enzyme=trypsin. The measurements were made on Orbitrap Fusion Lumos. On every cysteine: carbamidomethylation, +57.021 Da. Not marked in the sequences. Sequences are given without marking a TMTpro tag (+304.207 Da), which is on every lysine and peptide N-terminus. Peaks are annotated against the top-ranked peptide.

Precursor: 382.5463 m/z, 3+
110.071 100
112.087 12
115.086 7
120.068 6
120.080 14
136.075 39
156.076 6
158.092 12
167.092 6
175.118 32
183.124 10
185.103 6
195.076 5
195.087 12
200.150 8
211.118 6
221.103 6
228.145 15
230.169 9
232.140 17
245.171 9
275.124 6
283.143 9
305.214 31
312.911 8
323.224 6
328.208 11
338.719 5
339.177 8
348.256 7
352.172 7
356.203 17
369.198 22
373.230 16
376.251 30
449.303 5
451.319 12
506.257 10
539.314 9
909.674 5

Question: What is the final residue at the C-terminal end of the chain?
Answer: R, arginine.

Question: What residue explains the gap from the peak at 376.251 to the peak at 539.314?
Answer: The gap comes to 163.063. The residue that fits is tyrosine (Y), residue mass 163.063.

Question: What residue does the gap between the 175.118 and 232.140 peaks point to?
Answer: Gap: 57.022 | Match: glycine (G) | Residue mass: 57.021

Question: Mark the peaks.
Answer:
175.118  y1
232.140  y2
369.198  y3
185.103  y3^2+
506.257  y4
376.251  b1
539.314  b2
158.092  y1-NH3
352.172  y3-NH3
348.256  a1
167.092  internal HG-CO
195.087  internal HG
275.124  internal HH
110.071  imm. H
112.087  imm. R-NH3
136.075  imm. Y
305.214  cleaved tag

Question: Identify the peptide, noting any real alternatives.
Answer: AYTHHGR
ID confidence: probable

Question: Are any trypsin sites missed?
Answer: None present.

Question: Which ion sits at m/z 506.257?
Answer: At m/z 506.257 the ion is y4, which denotes the last 4 residues (HHGR), charge 1+.

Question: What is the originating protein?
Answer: 26S proteasome non-ATPase regulatory subunit 5 (Psmd5, Q8BJY1), residues 235 to 241.

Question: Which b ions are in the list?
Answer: b1 and b2.